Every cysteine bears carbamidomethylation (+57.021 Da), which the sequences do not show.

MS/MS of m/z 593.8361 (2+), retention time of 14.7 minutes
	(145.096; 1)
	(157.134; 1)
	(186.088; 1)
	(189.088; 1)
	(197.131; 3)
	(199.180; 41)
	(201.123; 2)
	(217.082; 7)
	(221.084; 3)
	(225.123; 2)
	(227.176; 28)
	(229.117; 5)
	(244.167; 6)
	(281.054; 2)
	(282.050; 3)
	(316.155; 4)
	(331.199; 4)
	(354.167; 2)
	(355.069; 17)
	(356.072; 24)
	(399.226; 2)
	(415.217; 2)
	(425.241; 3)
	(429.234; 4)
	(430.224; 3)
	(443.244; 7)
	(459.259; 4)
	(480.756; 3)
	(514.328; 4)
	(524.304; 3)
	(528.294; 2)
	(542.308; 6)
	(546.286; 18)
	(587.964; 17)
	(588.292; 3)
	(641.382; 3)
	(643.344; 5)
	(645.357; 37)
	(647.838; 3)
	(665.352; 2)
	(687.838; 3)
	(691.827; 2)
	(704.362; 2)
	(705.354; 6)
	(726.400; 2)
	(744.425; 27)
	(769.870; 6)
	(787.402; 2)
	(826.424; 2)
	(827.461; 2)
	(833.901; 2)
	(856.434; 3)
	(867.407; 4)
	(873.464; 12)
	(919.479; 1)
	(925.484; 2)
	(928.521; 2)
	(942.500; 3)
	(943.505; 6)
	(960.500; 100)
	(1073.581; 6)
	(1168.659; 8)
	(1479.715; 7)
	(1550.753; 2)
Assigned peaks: 189.088: int(SE-28) | 199.180: a(2) | 201.123: int(LS) | 217.082: int(SE) | 227.176: b(2) | 229.117: int(EV) | 244.167: y(2) | 331.199: y(3) | 415.217: int(SEVV) | 425.241: b(4)-18 | 429.234: int(LSEV) | 443.244: b(4) | 459.259: y(4) | 480.756: y(9)^2+ | 524.304: b(5)-18 | 528.294: y(10)-18^2+ | 542.308: b(5) | 546.286: y(5) | 641.382: b(6) | 645.357: y(6) | 744.425: y(7) | 856.434: y(8)-17 | 873.464: y(8) | 925.484: b(9)-18 | 942.500: y(9)-18 | 943.505: b(9) | 960.500: y(9) | 1073.581: y(10)
Candidate: LLSEVVSQSPK (confidence 0.99)
Mods: none | Monoisotopic mass: 1185.6605 Da | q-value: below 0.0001 | Neutral mass: 1185.658 Da | Residues whose order the peaks leave open: P10-K11

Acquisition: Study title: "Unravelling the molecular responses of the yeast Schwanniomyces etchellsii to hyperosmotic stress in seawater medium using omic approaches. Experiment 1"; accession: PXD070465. Sample details: organism: Schwanniomyces etchellsii; strain: CECT 11406; material: yeast cells. Enzymatic digestion was performed using trypsin. Mass spectrometer used: TripleTOF 6600+.